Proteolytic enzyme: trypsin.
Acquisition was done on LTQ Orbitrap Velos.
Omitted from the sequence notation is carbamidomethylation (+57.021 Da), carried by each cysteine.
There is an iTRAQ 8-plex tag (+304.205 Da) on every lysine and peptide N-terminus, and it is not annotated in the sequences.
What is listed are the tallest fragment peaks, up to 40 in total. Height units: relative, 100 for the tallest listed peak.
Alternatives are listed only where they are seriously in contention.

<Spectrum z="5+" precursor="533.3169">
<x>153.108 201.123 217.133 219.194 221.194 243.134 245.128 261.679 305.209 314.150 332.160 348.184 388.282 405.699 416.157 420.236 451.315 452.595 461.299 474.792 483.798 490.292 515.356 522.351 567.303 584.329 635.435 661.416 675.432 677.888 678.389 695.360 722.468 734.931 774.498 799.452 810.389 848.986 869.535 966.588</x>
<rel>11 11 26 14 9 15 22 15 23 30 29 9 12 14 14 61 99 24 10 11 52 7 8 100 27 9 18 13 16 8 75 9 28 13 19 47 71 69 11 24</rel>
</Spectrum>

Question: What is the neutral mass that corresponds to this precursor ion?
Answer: Computed: 2661.548 Da. Method: (m/z − 1.00728) × 5.

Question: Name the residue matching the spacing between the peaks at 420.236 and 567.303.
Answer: For a gap of 147.067, the match is phenylalanine (F), with residue mass 147.068.

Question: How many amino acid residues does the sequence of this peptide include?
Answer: It has 15 residues.

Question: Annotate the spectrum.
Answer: 451.315 (y1); 522.351 (y2); 261.679 (y2++); 635.435 (y3); 722.468 (y4); 869.535 (y5); 966.588 (y6); 483.798 (y6++); 420.236 (b1); 567.303 (b2); 695.360 (b3); 810.389 (b4); 678.389 (b6++); 734.931 (b7++); 799.452 (b8++); 848.986 (b9++); 474.792 (y6-H2O++); 201.123 (internal SL); 217.133 (internal PF-CO); 243.134 (internal LE); 245.128 (internal PF); 314.150 (internal PFS-H2O); 332.160 (internal PFS); 661.416 (internal DIK); 675.432 (internal KLE); 774.498 (internal DIKL); 305.209 (intact tag)

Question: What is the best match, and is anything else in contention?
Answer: DFQDIKLEVPFSLAK
Conf.: high, 99%
Other possibilities: nothing close

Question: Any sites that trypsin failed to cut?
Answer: 1 missed, following K6.

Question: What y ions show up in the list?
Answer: y1, y2, y3, y4, y5 and y6.

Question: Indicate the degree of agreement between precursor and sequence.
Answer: The m/z calculates to 533.3175, so the error is -1.1 ppm.